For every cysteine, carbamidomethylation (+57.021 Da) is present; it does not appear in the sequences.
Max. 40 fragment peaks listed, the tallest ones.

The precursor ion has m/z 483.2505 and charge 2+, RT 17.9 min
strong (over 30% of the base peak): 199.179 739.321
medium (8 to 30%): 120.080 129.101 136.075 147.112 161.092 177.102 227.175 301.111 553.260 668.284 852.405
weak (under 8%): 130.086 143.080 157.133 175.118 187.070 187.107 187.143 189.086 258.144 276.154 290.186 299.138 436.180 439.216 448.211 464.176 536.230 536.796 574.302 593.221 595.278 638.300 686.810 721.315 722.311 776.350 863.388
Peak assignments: 147.11 = y1 | 276.15 = y2 | 439.22 = y3 | 553.26 = y4 | 668.28 = y5 | 739.32 = y6 | 852.41 = y7 | 227.18 = b2 | 129.10 = y1-H2O | 130.09 = y1-NH3 | 258.14 = y2-H2O | 536.23 = y4-NH3 | 721.32 = y6-H2O | 199.18 = a2 | 187.07 = internal AD | 301.11 = internal ADN | 464.18 = internal ADNY | 136.08 = Imm-Y
Rank 1: IIADNYEK 0.99
Modifications: none
Chemical formula: C43H68N10O15
Protein match: Unconventional prefoldin RPB5 interactor (uri-1, Q966M4)
Protein's organism: Caenorhabditis elegans
Measured neutral mass: 964.486 Da
Residues the ladder does not order: none

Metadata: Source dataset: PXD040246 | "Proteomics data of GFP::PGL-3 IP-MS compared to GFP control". Origin (species): Caenorhabditis elegans. Sample conditions: material: embryos; treatment: heat stress (26 °C); extract: GFP-Trap immunoprecipitation. The proteins underwent trypsin digestion. The mass spectrometer used was Orbitrap Exploris 480, with HCD as the fragmentation method.